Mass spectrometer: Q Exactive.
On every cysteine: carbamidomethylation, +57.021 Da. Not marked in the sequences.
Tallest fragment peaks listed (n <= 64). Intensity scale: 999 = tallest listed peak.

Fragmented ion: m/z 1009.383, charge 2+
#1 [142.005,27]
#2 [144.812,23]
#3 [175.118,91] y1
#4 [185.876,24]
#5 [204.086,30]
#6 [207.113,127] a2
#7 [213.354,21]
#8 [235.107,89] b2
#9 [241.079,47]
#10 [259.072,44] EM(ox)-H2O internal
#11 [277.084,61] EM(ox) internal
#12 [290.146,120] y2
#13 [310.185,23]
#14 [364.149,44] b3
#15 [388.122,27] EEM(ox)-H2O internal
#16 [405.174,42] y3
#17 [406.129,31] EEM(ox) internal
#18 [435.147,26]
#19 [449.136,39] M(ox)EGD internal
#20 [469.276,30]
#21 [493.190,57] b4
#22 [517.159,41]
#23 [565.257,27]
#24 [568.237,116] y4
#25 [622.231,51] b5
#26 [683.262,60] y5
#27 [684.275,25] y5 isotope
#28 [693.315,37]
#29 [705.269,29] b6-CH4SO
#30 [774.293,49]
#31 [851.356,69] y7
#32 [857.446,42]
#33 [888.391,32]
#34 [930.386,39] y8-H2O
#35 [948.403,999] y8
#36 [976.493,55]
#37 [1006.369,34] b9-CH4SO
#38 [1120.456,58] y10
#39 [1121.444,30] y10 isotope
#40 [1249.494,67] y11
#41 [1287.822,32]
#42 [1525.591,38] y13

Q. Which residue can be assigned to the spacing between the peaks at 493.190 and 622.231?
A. gap=129.041; residue=glutamate (E); residue mass=129.043

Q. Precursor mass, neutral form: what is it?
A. Using (m/z − 1.00728) × 2, the mass is 2016.751 Da.

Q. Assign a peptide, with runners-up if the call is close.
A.
#1 SFEEEM(ox)EGDPPADYDDR, probability 0.99

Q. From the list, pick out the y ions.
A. y1, y2, y3, y4, y5, y7, y8, y10, y11 and y13.

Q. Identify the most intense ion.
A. It is y8 at m/z 948.403: the last 8 residues (PPADYDDR), charge 1+.

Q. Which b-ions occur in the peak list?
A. b2, b3, b4 and b5.

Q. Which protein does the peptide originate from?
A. Exostosin-like 3 (EXTL3, O43909), residues 362 to 378.